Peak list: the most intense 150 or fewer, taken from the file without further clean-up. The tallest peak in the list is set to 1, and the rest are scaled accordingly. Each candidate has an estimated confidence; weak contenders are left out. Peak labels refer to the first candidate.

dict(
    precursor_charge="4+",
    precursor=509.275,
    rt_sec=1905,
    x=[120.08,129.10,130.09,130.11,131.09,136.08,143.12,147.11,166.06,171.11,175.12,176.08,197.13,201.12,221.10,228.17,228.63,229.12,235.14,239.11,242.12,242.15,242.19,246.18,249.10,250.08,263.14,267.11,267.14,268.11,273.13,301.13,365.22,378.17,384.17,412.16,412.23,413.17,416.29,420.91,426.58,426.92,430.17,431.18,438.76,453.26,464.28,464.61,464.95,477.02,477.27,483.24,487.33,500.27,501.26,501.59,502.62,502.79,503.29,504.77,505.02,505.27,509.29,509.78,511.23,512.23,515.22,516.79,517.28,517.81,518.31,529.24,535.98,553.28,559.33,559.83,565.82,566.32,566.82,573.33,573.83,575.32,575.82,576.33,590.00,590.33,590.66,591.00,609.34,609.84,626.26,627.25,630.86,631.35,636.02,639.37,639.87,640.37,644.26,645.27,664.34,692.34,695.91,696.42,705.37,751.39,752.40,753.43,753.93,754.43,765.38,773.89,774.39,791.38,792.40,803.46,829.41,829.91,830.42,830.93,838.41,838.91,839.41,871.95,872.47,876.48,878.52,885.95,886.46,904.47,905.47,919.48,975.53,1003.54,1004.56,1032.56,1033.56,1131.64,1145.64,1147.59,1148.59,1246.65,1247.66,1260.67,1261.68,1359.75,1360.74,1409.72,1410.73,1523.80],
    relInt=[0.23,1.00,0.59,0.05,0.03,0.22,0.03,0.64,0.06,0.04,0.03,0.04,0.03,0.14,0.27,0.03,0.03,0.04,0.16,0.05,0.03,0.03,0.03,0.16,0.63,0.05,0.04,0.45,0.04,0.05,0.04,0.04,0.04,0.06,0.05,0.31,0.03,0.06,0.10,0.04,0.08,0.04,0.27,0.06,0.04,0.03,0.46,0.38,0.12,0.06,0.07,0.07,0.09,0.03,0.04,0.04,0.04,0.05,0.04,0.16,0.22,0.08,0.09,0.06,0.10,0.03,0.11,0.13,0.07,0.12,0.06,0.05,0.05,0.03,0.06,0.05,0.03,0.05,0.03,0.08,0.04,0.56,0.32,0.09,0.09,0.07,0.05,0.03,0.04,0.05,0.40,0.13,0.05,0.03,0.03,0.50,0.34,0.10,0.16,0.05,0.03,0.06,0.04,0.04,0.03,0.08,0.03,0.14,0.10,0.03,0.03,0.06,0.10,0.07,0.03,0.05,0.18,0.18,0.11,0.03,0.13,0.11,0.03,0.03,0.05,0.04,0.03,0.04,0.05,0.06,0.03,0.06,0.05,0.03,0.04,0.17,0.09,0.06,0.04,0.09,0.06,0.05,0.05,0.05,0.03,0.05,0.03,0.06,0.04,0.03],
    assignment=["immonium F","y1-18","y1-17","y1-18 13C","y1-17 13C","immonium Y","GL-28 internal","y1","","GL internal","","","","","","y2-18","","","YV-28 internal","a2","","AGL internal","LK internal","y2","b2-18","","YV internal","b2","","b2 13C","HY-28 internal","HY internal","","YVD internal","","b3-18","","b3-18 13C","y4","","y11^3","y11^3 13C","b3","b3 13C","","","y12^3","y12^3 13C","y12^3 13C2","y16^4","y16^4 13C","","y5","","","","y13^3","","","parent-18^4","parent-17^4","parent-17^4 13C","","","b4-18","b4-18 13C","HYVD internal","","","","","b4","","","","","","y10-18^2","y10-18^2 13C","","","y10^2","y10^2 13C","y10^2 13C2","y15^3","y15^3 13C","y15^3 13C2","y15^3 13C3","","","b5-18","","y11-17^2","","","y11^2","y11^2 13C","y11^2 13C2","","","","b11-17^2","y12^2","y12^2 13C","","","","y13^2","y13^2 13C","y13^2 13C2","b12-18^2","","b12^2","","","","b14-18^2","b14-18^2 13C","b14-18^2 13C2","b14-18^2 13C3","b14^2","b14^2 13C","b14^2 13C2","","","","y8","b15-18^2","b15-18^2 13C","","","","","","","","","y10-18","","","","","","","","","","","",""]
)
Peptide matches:
  EHYVDLKDRPFFAGLVK | firm
Formula: C96H144N24O25
Explained intensity: 73%
Observed mass: 2033.071 Da

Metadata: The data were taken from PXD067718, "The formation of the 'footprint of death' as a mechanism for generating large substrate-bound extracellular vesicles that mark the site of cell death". Sample origin: Homo sapiens. Experimental condition: strain: A431; treatment: BH3-mimetic cocktail (ABT-737 plus S63845); dose: 2.5 µM ABT-737, 0.5 µM S63845. Protein cleavage by trypsin. Mass spectrometer Orbitrap Eclipse, fragmentation HCD.